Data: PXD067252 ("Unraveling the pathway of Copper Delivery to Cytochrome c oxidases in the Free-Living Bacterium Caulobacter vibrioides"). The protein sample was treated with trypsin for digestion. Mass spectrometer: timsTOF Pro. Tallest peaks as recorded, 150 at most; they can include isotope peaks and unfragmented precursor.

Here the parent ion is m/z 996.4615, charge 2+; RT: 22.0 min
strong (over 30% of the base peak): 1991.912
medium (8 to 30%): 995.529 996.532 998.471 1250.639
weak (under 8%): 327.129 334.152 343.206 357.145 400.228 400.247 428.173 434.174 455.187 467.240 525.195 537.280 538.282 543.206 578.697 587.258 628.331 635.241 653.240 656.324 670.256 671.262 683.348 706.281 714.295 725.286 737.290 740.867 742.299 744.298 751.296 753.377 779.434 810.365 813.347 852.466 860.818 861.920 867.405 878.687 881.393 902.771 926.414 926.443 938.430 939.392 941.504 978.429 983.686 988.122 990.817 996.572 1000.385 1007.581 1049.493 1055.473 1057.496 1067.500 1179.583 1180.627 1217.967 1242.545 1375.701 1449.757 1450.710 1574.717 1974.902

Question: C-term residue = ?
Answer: Arginine (R)

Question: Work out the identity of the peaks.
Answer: 327.129 is b4 | 343.206 is y3 | 400.228 is y4 | 428.173 is b5 | 525.195 is b6-H2O | 537.280 is y5 | 543.206 is b6 | 653.240 is b8-H2O | 671.262 is b8 | 725.286 is b9-NH3 | 742.299 is b9 | 813.347 is b10 | 861.920 is y18++ | 867.405 is y8 | 926.414 is b11 | 938.430 is y9 | 1049.493 is y10-NH3 | 1179.583 is y11 | 1250.639 is y12 | 1991.912 is parent

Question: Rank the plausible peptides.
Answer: {"GPN(deam)GTDGAAALQADSQHGPAR": 0.95}

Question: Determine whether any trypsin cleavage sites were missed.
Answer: None were missed.